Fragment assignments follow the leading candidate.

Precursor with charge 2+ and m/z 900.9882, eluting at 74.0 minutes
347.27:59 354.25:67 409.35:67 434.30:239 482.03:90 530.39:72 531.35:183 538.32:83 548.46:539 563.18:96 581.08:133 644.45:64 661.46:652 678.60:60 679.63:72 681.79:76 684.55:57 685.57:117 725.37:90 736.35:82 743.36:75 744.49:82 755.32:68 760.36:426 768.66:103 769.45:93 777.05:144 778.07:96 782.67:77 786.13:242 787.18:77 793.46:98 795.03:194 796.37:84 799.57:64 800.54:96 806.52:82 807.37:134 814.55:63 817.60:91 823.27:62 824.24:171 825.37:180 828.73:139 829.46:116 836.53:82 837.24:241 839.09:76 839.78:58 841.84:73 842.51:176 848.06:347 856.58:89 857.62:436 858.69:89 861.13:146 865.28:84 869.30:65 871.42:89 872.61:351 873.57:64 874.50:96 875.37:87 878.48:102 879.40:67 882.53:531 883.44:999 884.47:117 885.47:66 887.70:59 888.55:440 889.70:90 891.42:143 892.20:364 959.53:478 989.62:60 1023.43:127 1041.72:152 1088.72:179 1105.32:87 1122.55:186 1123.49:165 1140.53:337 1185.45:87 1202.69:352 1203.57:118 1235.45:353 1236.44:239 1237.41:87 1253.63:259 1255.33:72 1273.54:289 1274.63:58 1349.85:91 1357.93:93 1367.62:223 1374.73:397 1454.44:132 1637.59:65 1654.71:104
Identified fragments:
  347.27 y3
  434.30 y4
  548.46 y5
  661.46 y6
  760.36 y7
  888.55 y8
  959.53 y9
  1088.72 y10
  1202.69 y11
  1273.54 y12
  1374.73 y13
  744.49 y14^2
  795.03 y15^2
  842.51 b8
  1041.72 b10
  1140.53 b11
  1253.63 b12
  1367.62 b13
  1654.71 b16
  530.39 y5-H2O
  531.35 y5-NH3
  644.45 y6-NH3
  743.36 y7-NH3
  871.42 y8-NH3
  409.35 b4-H2O
  825.37 b8-NH3
  1023.43 b10-H2O
  1122.55 b11-H2O
  1349.85 b13-H2O
  685.57 a7
  814.55 a8
  892.20 precursor-H2O^2
  889.70 y8 M+1
  1123.49 b11-H2O M+1
  1203.57 y11 M+1
  1274.63 y12 M+1
Interpretation: LVTITANEAQVLNSAEK
Chance of being right: 99%
Molecular formula: C77H133N21O28
Monoisotopic mass: 1799.9629 Da
Error: -0.6 ppm
Share of listed intensity explained: 47%
Bond coverage: 14 of 16
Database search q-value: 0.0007
From protein: Phosphatidylinositol 4-kinase PIK1 (PIK1, P39104)
Position in protein: 498-514
Observed mass: 1799.962 Da

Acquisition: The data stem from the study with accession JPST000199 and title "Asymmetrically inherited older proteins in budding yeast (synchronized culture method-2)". Sample organism: Saccharomyces cerevisiae. Sample conditions: run type: fraction series; material: daughter cells; time: one synchronized cell cycle from virgin G1 cells; fraction: 5. Cleaved with trypsin. Instrument: LTQ Orbitrap. MS2 resolution: low (0.5 m/z tolerance).